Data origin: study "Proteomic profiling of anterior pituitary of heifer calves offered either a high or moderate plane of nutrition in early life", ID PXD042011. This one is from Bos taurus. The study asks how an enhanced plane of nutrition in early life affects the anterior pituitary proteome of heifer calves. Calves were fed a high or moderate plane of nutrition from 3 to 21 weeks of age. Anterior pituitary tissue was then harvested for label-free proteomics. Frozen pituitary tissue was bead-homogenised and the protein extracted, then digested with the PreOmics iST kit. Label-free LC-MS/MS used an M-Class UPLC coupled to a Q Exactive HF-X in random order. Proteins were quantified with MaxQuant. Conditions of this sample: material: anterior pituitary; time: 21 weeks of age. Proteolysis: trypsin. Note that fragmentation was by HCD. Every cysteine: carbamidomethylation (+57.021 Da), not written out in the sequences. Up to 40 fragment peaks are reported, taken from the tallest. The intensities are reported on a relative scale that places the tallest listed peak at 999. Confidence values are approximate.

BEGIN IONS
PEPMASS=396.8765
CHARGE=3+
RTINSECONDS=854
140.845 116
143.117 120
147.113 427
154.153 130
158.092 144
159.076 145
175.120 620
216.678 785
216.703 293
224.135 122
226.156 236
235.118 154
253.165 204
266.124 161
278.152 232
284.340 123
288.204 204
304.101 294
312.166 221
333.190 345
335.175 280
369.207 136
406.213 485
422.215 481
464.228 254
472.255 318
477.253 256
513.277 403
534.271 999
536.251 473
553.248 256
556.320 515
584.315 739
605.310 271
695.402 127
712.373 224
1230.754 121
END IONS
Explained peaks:
m/z 147.11: y1 +K
m/z 278.15: y2 +M
m/z 335.18: y3 +G
m/z 406.21: y4 +A
m/z 477.25: y5 +A
m/z 534.27: y6 +G
m/z 605.31: y7 +A
m/z 513.28: b5
m/z 584.32: b6 +A
m/z 712.37: b8 +AG
m/z 253.17: b2-17
m/z 556.32: a6
Suggested sequence: LRGEGAAGAAGMK
Assignment confidence: very high, 99%
Mods: none | Molecular formula: C48H85N17O16S | Theoretical neutral mass: 1187.6081 Da | Precursor error: -0.4 ppm | From protein: Kinesin light chain 3 (KLC3, Q2TBQ9) | Residues: 451-463 | Observed mass: 1187.608 Da | Stretches of unproven order: L1-G5